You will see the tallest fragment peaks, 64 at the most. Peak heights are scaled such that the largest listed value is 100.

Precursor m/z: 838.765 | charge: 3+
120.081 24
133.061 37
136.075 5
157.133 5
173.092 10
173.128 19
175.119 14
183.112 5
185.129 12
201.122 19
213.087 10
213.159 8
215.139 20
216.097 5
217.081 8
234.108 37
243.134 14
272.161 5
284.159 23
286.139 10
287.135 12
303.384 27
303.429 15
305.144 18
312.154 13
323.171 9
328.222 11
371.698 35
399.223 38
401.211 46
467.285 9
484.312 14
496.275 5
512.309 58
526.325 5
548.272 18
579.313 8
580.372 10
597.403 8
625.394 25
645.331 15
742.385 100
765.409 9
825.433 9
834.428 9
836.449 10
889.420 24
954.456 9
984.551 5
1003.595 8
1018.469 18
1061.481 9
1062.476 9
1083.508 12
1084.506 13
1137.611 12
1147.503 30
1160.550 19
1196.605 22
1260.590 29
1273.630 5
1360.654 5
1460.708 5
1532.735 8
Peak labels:
| m/z | ion |
|---|---|
| 120.081 | immonium F |
| 157.133 | int(LA-CO) |
| 173.092 | int(AT) |
| 173.128 | a2 |
| 175.119 | y1 |
| 183.112 | b2-H2O |
| 185.129 | int(LA) |
| 201.122 | b2 |
| 213.087 | int(PD) |
| 213.159 | int(VL) |
| 215.139 | int(LE-CO) |
| 243.134 | int(LE) |
| 272.161 | int(TVA) |
| 284.159 | b3-H2O |
| 287.135 | y2-NH3 |
| 312.154 | int(PDV) |
| 323.171 | y5^2 |
| 371.698 | y6^2 |
| 399.223 | int(DVLA) |
| 401.211 | y3 |
| 496.275 | int(PDVLA) |
| 548.272 | y4 |
| 645.331 | y5 |
| 742.385 | y6 |
| 889.420 | y7 |
| 1018.469 | y8 |
| 1083.508 | y9-CH4SO |
| 1084.506 | y9-CH4SO M+1 |
| 1137.611 | b12-H2O |
| 1147.503 | y9 |
| 1260.590 | y10 |
| 1460.708 | y12 |
Best hit: LSTVASPDVLATVLEEM(+15.99)PPFPER (prob. 0.99)
Modifications: oxidation on M17
Molecular formula: C112H180N26O37S
Monoisotopic mass: 2513.2723 Da
Explained intensity: 58%
Precursor neutral mass: 2513.273 Da
Order taken from the database: L1-S2, T3-A11, T12-V13, P21-E22

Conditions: Digestion was done with trypsin. MS2 fragmentation method: HCD.